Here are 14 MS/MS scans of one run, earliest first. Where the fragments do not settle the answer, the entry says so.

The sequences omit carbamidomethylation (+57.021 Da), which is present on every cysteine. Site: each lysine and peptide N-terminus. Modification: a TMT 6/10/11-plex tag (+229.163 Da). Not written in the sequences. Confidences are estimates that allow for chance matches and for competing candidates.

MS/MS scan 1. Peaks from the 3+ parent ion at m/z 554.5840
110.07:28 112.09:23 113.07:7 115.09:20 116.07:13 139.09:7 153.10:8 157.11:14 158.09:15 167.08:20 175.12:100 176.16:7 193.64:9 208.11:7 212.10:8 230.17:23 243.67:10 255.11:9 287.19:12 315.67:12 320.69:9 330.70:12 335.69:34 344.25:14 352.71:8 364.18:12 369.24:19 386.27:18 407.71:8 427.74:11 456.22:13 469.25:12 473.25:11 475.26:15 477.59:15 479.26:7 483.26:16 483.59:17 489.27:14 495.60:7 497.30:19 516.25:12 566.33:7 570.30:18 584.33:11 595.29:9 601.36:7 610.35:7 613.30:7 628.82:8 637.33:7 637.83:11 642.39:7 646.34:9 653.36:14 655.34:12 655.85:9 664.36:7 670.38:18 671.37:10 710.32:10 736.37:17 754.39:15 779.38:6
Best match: RQSS[Phospho]PS[Phospho]PSRDR
Reliability: 80%
Identified fragments:
y1	175.12
y5^2+	315.67
b1	386.27
b1^2+	193.64
b3	601.36
y1-H2O	157.11
y1-NH3	158.09
y4-NH3	516.25
y5-NH3	613.30
b2-NH3	497.30
b3-NH3	584.33
b4-H3PO4	670.38
b4-H3PO4^2+	335.69
internal-PSRD	456.22
imm. R-NH3	112.09
tag ion	230.17

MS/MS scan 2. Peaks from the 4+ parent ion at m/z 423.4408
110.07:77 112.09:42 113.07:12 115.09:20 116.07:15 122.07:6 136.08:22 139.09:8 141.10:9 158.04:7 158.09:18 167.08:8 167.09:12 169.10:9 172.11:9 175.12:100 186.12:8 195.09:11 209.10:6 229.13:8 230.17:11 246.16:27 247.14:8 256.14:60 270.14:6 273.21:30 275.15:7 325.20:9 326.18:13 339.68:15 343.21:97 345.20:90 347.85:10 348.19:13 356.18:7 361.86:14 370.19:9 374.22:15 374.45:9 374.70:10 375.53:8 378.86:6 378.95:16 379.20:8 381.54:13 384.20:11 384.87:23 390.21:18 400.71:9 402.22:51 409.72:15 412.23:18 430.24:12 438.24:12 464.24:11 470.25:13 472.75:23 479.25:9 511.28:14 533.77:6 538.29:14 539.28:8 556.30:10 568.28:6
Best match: DGHRYS[Phospho]RS[Phospho]PAR
Reliability: 60%
Not ruled out: DGHRY[Phospho]SRS[Phospho]PAR (30%); DGHRY[Phospho]S[Phospho]RSPAR (5%)
Identified fragments, taking the likeliest candidate:
y1	175.12
y2	246.16
y3	343.21
y3^2+	172.11
b1	345.20
b2	402.22
b3	539.28
b3^2+	270.14
b4^2+	348.19
y1-NH3	158.09
y2-NH3	229.13
y3-H2O	325.20
y3-NH3	326.18
y4-H3PO4	412.23
b2-H2O	384.20
b4-NH3^2+	339.68
b6-H3PO4^2+	464.24
a2	374.22
a3	511.28
internal-PA-CO	141.10
internal-GH-CO	167.09
internal-PA	169.10
internal-GH	195.09
imm. H	110.07
imm. R-NH3	112.09
imm. Y	136.08
tag ion	230.17

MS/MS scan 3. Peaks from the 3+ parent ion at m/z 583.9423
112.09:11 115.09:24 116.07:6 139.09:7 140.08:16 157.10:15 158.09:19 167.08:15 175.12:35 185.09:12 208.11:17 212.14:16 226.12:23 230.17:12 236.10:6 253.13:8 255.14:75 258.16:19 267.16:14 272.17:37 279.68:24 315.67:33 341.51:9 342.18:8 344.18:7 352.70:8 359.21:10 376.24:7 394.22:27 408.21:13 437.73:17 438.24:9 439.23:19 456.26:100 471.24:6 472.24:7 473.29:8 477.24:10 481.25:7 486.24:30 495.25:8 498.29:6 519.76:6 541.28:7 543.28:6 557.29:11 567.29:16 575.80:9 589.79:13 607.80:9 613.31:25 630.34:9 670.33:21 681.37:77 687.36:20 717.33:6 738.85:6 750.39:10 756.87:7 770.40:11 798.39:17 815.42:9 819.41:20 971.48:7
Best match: ERDGQSS[Phospho]PQPSPR
Reliability: 95%
Not ruled out: ERDGQS[Phospho]SPQPSPR (5%)
Identified fragments, taking the likeliest candidate:
y1	175.12
y2	272.17
y4	456.26
y6	681.37
b1	359.21
b2^2+	258.16
b3	630.34
b3^2+	315.67
b4	687.36
b4^2+	344.18
b5	815.42
b5^2+	408.21
y1-NH3	158.09
y2-NH3	255.14
y3-NH3	342.18
y4-H2O	438.24
y4-NH3	439.23
y5-NH3	567.29
y7-H3PO4	750.39
b2-NH3	498.29
b3-NH3	613.31
b4-NH3	670.33
b5-NH3	798.39
b7-H3PO4	971.48
b7-H3PO4^2+	486.24
internal-PS-CO	157.10
internal-PS-H2O	167.08
internal-PS	185.09
internal-PQ	226.12
imm. R-NH3	112.09
tag ion	230.17

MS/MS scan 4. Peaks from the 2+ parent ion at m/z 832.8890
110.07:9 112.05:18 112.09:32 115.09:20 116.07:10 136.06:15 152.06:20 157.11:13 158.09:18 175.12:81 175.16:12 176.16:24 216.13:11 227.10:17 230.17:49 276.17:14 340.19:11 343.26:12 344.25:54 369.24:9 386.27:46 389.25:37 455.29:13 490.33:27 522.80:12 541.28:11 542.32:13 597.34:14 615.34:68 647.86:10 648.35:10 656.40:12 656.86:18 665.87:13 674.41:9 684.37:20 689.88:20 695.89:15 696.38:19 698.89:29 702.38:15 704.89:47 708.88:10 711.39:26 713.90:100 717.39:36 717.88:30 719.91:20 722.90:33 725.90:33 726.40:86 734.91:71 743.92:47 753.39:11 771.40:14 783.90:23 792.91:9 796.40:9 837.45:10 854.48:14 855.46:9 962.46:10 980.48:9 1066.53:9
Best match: RSS[Phospho]RSS[Phospho]PELTR
Reliability: 45%
Not ruled out: RS[Phospho]SRSS[Phospho]PELTR (20%); RSS[Phospho]RS[Phospho]SPELTR (20%); RS[Phospho]SRS[Phospho]SPELTR (10%)
Identified fragments, taking the likeliest candidate:
y1	175.12
y2	276.17
y3	389.25
y5	615.34
b1	386.27
b4	796.40
y1-H2O	157.11
y1-NH3	158.09
y5-H2O	597.34
y6-H3PO4	684.37
y7-H3PO4	771.40
b2-H2O	455.29
b3-H3PO4	542.32
parent-H3PO4^2+	783.90
internal-PEL	340.19
imm. R-NH3	112.09
tag ion	230.17

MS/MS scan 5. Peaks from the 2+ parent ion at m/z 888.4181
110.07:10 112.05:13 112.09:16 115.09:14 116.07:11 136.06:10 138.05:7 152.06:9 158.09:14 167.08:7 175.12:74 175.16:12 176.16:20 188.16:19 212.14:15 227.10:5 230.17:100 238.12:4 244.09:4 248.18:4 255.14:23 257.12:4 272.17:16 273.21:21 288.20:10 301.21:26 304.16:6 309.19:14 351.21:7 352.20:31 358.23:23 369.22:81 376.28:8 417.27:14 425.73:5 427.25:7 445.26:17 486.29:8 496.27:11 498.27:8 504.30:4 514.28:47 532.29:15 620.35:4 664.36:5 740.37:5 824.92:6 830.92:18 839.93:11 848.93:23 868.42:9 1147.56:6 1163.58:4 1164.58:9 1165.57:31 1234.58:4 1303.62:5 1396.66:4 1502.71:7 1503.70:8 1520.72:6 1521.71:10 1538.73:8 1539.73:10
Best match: AGSS[Phospho]PAQGAQNEPPR
Reliability: 95%
Identified fragments:
y1	175.12
y2	272.17
y3	369.22
y4	498.27
y6	740.37
y8	868.42
y11	1164.58
b1	301.21
b2	358.23
b3	445.26
y1-NH3	158.09
y2-NH3	255.14
y3-H2O	351.21
y3-NH3	352.20
b3-H2O	427.25
b4-H3PO4	514.28
a1	273.21
a3	417.27
internal-EP	227.10
internal-NE	244.09
internal-AQG	257.12
imm. R-NH3	112.09
tag ion	230.17

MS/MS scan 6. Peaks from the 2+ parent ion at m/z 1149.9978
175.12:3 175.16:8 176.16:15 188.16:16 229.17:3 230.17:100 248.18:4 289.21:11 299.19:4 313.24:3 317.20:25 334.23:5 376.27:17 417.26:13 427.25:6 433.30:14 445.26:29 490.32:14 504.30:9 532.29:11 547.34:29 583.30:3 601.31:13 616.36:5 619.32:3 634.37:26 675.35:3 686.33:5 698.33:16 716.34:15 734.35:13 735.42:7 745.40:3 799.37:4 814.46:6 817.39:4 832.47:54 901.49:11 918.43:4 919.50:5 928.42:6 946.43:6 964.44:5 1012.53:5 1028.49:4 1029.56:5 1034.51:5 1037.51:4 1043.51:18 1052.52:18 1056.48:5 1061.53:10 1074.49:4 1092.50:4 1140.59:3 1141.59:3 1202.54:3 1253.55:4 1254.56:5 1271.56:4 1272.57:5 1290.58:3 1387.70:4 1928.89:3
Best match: SQSSDT[Phospho]EQQS[Phospho]PTSGGGK
Reliability: 98%
Identified fragments:
y1	376.27
y2	433.30
y3	490.32
y4	547.34
y5	634.37
y6	735.42
y7	832.47
b1	317.20
b2	445.26
b3	532.29
b4	619.32
b5	734.35
y5-H2O	616.36
y7-H2O	814.46
y8-H3PO4	901.49
y9-H3PO4	1029.56
b2-H2O	427.25
b4-H2O	601.31
b5-H2O	716.34
b6-H3PO4	817.39
b7-H3PO4	946.43
b8-H3PO4	1074.49
b9-H3PO4	1202.54
a1	289.21
a2	417.26
a3	504.30
tag ion	230.17

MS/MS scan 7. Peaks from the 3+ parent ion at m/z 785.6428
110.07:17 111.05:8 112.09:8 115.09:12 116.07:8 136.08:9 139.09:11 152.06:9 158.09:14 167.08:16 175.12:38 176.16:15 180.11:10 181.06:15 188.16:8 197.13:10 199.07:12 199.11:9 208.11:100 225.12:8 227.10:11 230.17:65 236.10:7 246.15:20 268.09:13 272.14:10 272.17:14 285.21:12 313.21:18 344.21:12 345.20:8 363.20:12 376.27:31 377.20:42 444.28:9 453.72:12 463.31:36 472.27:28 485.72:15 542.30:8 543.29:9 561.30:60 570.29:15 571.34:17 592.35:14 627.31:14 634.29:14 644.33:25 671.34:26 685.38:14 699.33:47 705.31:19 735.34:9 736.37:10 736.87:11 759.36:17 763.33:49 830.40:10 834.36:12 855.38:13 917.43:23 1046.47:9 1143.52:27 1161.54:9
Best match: M[Oxidation]PCESS[Phospho]PPESADT[Phospho]PTSTR
Reliability: 80%
Not ruled out: M[Oxidation]PCES[Phospho]SPPESADT[Phospho]PTSTR (15%)
Identified fragments, taking the likeliest candidate:
y1	175.12
y3	363.20
y5	561.30
b1	377.20
b3	634.29
b4	763.33
y1-NH3	158.09
y5-H2O	543.29
y6-H3PO4	644.33
y7-H3PO4	759.36
y8-H3PO4	830.40
y9-H3PO4	917.43
y10-H3PO4	1046.47
y11-H3PO4	1143.52
b3-CH4SO	570.29
b4-CH4SO	699.33
a4	735.34
imm. R-NH3	112.09
tag ion	230.17

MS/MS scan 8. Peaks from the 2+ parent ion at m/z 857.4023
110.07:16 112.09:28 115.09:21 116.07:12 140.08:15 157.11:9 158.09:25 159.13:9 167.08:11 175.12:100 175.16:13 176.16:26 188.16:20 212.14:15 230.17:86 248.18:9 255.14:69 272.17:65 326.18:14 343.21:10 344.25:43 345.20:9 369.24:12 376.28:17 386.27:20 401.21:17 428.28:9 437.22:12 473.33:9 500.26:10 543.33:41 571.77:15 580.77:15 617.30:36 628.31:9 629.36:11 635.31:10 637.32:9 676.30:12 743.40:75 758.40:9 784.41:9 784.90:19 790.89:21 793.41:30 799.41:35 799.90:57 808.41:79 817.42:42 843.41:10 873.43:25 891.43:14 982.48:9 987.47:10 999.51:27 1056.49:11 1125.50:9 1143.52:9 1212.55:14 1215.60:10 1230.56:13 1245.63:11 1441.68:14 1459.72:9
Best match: RSSS[Phospho]EDAESLAPR
Reliability: 90%
Not ruled out: RSS[Phospho]SEDAESLAPR (5%)
Identified fragments, taking the likeliest candidate:
y1	175.12
y2	272.17
y3	343.21
y5	543.33
y7	743.40
y9	987.47
b1	386.27
y1-H2O	157.11
y1-NH3	158.09
y2-NH3	255.14
y3-NH3	326.18
y10-H3PO4	1056.49
y11-H3PO4	1143.52
y12-H3PO4	1230.56
b4-H3PO4	629.36
b5-H3PO4	758.40
b6-H3PO4	873.43
b6-H3PO4^2+	437.22
b9-H3PO4^2+	580.77
b10-H3PO4^2+	637.32
parent-H3PO4^2+	808.41
imm. R-NH3	112.09
tag ion	230.17

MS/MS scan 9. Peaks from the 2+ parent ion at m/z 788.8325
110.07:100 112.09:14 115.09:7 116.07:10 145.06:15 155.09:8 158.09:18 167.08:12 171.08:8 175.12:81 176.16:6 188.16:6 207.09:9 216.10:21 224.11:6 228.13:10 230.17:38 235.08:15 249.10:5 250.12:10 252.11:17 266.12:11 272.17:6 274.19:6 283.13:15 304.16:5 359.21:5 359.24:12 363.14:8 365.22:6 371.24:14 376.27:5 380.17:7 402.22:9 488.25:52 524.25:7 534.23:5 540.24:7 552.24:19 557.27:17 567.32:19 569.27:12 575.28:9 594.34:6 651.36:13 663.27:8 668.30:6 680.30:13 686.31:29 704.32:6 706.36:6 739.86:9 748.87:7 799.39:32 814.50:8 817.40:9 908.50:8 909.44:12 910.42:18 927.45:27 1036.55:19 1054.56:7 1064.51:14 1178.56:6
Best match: unidentified

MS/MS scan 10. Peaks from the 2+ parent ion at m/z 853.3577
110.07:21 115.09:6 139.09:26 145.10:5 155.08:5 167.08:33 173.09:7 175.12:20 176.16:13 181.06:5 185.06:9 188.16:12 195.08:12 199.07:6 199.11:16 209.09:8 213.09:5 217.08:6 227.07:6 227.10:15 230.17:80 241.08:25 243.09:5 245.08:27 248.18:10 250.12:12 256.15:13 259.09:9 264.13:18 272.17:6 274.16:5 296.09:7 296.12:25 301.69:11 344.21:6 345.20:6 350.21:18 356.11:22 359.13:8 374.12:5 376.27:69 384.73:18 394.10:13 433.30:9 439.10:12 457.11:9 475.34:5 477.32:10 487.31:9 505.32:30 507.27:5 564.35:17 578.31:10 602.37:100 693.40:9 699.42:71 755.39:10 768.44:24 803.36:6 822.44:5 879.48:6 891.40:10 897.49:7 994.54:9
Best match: unidentified

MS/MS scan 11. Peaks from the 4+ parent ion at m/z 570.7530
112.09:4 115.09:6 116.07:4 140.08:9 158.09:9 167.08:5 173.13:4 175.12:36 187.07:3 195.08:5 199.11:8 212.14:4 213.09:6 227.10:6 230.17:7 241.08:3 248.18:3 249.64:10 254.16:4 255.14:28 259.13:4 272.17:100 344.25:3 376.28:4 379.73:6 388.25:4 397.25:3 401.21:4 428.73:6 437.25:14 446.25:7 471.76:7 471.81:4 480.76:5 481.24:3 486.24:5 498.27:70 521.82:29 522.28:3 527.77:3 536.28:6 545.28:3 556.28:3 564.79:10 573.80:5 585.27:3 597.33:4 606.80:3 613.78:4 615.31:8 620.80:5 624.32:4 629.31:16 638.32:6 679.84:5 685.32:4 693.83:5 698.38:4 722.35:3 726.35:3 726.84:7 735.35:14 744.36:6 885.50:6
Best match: RRFS[Phospho]DSEGEET[Phospho]VPEPR
Reliability: 95%
Identified fragments:
y1	175.12
y2	272.17
y3	401.21
y4	498.27
y4^2+	249.64
y5	597.33
b5^2+	486.24
y1-NH3	158.09
y2-H2O	254.16
y2-NH3	255.14
y4-NH3	481.24
b4-H3PO4^2+	379.73
b5-H3PO4^2+	437.25
b6-H3PO4^2+	480.76
b7-H3PO4^2+	545.28
b7-H2O^2+	585.27
b8-H3PO4^2+	573.80
b8-H2O^2+	613.78
b9-H3PO4^2+	638.32
internal-EG	187.07
internal-PE-CO	199.11
internal-PE	227.10
imm. R-NH3	112.09
tag ion	230.17

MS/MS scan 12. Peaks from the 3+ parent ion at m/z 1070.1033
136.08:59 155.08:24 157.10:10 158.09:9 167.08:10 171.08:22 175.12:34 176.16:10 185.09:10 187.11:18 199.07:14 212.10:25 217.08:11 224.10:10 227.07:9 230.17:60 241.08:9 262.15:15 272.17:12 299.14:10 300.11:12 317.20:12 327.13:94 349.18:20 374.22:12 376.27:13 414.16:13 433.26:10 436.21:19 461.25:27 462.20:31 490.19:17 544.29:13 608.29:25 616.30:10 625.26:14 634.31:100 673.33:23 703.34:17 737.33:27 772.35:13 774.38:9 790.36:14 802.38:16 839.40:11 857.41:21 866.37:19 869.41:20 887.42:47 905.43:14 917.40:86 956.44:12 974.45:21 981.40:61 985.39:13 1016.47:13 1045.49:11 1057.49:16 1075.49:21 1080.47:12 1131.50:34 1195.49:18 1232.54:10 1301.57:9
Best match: SGSM[Oxidation]EEDVDTSPGGDYYTSPSS[Phospho]PTSSSR
Reliability: 95%
Identified fragments:
y1	175.12
y2	262.15
y3	349.18
y4	436.21
y6	634.31
y9	985.39
b1	317.20
b2	374.22
b3	461.25
b4	608.29
b5	737.33
b6	866.37
b7	981.40
b8	1080.47
b9	1195.49
y1-NH3	158.09
y6-H2O	616.30
y7-H3PO4	703.34
y8-H3PO4	790.36
y9-H3PO4	887.42
y10-H3PO4	974.45
y11-H3PO4	1075.49
b4-CH4SO	544.29
b5-CH4SO	673.33
b6-CH4SO	802.38
b7-CH4SO	917.40
b8-CH4SO	1016.47
b9-CH4SO	1131.50
b10-CH4SO	1232.54
a3	433.26
internal-PG	155.08
internal-SP-CO	157.10
internal-SP-H2O	167.08
internal-SP	185.09
internal-DT-H2O	199.07
internal-PGG	212.10
internal-DT	217.08
internal-PGGD	327.13
internal-PGGDY	490.19
imm. Y	136.08
tag ion	230.17

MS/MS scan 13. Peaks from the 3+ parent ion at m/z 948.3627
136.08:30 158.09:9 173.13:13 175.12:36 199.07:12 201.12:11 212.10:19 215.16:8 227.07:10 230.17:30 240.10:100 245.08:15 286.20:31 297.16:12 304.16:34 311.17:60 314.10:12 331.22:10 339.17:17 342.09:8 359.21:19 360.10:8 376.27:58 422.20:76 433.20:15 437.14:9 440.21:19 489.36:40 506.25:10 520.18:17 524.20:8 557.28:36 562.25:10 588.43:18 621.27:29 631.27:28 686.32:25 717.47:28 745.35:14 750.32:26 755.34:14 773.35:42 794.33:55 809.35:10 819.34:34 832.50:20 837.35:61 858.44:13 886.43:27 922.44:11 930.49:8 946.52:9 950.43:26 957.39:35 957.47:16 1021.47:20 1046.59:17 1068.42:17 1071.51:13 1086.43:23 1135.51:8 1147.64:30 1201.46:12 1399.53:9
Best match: EM[Oxidation]DESLANLS[Phospho]EDEYYS[Phospho]EEER
Reliability: 99%
Identified fragments:
y1	175.12
y2	304.16
y3	433.20
y4	562.25
b1	359.21
b2	506.25
b3	621.27
b4	750.32
b5	837.35
b6	950.43
b7	1021.47
b8	1135.51
y1-NH3	158.09
y5-H3PO4	631.27
y6-H3PO4	794.33
y7-H3PO4	957.39
y8-H3PO4	1086.43
y9-H3PO4	1201.46
b3-CH4SO	557.28
b4-CH4SO	686.32
b5-CH4SO	773.35
b5-H2O	819.34
b6-CH4SO	886.43
b7-CH4SO	957.47
b8-CH4SO	1071.51
a1	331.22
a5	809.35
a6	922.44
imm. Y	136.08
tag ion	230.17

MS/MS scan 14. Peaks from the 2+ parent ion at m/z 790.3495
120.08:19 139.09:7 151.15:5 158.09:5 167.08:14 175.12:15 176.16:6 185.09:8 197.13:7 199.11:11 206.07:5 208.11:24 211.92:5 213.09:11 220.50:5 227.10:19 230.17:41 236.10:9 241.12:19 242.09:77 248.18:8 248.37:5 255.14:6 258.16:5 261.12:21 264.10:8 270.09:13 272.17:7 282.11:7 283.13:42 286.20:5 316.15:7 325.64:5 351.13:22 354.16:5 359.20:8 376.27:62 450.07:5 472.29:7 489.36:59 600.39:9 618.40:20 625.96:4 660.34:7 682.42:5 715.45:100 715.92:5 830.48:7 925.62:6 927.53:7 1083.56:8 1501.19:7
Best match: not identified

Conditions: The sample under study is from Homo sapiens. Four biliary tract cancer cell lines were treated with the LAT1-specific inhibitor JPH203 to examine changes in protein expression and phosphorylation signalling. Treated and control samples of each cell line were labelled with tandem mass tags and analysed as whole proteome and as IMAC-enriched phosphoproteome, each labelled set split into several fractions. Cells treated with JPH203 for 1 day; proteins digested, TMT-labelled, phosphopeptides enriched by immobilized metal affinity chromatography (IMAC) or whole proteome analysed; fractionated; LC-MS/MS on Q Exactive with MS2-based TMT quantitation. Conditions of this sample: strain: KKU-100; material: biliary tract cancer cells; extract: IMAC phosphopeptide enrichment. Enzyme used for proteolysis: trypsin. The peptides were measured on Q Exactive.